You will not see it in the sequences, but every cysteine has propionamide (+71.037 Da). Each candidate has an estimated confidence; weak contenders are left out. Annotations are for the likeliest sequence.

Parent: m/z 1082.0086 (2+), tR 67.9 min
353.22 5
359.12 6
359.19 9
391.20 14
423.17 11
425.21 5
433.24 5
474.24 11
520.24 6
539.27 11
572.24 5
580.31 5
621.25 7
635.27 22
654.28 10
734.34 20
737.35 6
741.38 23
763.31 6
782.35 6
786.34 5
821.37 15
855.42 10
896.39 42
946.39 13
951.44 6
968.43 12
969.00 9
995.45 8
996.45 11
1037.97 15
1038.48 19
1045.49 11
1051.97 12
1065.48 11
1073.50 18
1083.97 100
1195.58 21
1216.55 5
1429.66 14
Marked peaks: 425.21: y3 | 654.28: y5 | 782.35: y6 | 896.39: y7 | 995.45: y8 | 1195.58: y10 | 1429.66: y12 | 391.20: b3 | 520.24: b4 | 635.27: b5 | 734.34: b6 | 821.37: b7 | 968.43: b8 | 1065.48: y9-17 | 1073.50: precursor-17^2+ | 359.12: NED internal
Suggested sequence: IYNEDVSFLSVNQNN[Deamidated]YSR
Assignment confidence: moderate, 65%
Alternatives: IYNEDVSFLSVNQN[Deamidated]NYSR, very weak, 30%
These differ only in where the modification sits.
Protein's organism: Homo sapiens

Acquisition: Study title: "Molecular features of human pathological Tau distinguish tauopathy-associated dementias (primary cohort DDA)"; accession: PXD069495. The material is from Homo sapiens. Conditions of this sample: material: cerebral cortex; clinical group: chronic traumatic encephalopathy; extract: sarkosyl-insoluble fraction. Cleavage enzyme: trypsin. Spectrometer: timsTOF Pro.